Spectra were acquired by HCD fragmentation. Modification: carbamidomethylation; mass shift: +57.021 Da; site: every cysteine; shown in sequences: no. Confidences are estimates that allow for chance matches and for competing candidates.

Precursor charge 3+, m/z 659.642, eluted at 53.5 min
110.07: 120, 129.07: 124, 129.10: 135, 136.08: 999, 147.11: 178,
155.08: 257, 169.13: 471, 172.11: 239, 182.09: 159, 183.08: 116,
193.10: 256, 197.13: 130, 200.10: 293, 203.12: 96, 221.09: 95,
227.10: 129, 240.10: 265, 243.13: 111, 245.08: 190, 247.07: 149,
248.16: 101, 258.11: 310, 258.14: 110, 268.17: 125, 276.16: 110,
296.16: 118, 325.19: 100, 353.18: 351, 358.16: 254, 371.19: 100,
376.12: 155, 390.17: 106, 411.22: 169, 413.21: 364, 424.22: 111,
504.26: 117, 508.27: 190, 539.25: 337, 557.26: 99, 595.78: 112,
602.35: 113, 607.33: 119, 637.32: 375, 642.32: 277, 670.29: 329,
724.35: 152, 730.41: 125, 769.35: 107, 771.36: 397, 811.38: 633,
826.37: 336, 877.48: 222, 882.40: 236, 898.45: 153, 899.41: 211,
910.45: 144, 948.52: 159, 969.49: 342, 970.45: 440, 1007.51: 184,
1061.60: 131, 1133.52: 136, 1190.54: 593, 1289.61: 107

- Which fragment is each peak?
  [(110.07, "immonium H"), (129.10, "y1-18"), (136.08, "immonium Y"), (147.11, "y1"), (172.11, "a2"), (182.09, "b2-18"), (183.08, "b2-17"), (193.10, "internal GY-28"), (200.10, "b2"), (221.09, "internal GY"), (240.10, "internal QE-18"), (243.13, "internal IE"), (245.08, "internal ED"), (247.07, "internal DM"), (258.11, "internal QE"), (258.14, "y2-18"), (276.16, "y2"), (296.16, "b3-17"), (358.16, "internal IED"), (376.12, "internal EDM"), (413.21, "y3"), (424.22, "b4-18"), (539.25, "b5-18"), (557.26, "b5"), (595.78, "y10^2+"), (642.32, "y5"), (670.29, "b6-18"), (769.35, "b7-18"), (771.36, "y6"), (826.37, "b8-18"), (882.40, "y7-17"), (899.41, "y7"), (970.45, "y8"), (1133.52, "y9"), (1190.54, "y10"), (1289.61, "y11")]

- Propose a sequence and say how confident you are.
  QAIEDMVGYAQETQHEK 99%

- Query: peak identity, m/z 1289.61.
  The ion at m/z 1289.61 is y11, corresponding to the last 11 residues (VGYAQETQHEK), charge 1+.

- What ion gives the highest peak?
  m/z: 136.08 | Ion: immonium Y | Description: the immonium ion of tyrosine